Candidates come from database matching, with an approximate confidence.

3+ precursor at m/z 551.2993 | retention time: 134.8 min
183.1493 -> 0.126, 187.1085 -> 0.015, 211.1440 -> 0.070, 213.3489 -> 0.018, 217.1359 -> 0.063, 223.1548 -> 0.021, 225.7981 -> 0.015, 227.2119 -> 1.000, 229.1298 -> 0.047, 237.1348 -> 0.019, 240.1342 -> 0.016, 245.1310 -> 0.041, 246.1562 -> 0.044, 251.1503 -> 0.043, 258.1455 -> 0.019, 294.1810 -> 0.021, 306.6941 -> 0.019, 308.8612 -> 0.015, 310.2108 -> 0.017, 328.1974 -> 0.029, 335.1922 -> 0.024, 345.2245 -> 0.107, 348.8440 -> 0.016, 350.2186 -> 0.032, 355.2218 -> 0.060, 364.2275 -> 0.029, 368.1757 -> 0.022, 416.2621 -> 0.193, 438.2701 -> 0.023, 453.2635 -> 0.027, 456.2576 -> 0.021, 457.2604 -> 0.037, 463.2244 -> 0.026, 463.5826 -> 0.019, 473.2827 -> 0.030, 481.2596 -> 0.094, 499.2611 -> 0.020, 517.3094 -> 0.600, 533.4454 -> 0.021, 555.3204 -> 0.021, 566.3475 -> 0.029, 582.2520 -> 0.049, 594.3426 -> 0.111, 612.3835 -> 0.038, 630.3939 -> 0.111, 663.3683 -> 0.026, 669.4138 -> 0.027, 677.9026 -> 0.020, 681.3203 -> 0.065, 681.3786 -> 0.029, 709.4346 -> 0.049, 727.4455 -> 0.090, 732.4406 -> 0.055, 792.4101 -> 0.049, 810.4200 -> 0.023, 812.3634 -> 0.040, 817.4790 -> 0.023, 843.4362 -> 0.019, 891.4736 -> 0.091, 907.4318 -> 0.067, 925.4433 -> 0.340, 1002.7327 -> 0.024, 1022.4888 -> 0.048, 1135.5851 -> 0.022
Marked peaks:
- 246.1562: y2+ +AR
- 345.2245: y3+ +V
- 416.2621: y4+ +A
- 517.3094: y5+ +T
- 630.3939: y6+ +L
- 727.4455: y7+ +P
- 364.2275: y7++
- 245.1310: b2+ +LM
- 481.2596: b4+ +VH
- 594.3426: b5+ +I
- 681.3786: b6+ +S
- 810.4200: b7+ +E
- 925.4433: b8+ +D
- 463.2244: b8++
- 1022.4888: b9+ +P
- 1135.5851: b10+ +L
- 229.1298: y2-NH3+
- 328.1974: y3-NH3+
- 612.3835: y6-H2O+
- 306.6941: y6-H2O++
- 709.4346: y7-H2O+
- 355.2218: y7-H2O++
- 663.3683: b6-H2O+
- 792.4101: b7-H2O+
- 907.4318: b8-H2O+
- 217.1359: a2+
- 453.2635: a4+
- 566.3475: a5+
- 183.1493: PL-CO internal
- 211.1440: PL internal
- 223.1548: HI-CO internal
- 237.1348: VH internal
- 251.1503: HI internal
- 350.2186: VHI internal
- 368.1757: MVH internal
Match: LMVHISEDPLTAVAR
Assignment confidence: almost certain, 99%
Other contenders: none found
Molecular formula: C72H122N20O22S
Mass error: -0.2 ppm
Explained intensity: 61%
Backbone bonds with an ion: 11 of 14
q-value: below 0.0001
Protein: Cell shape-determining protein MreB (mreB-1, Q8KEY5)
Organism: Chlorobaculum tepidum
Observed mass: 1650.876 Da

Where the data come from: This one is from Chlorobaculum tepidum TLS. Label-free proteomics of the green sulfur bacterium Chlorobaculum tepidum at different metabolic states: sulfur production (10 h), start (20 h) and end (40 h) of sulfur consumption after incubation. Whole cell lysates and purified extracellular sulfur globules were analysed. Sample details: material: whole cell lysate; time: 40 hours post incubation. enzyme=trypsin. Fragmentation | HCD.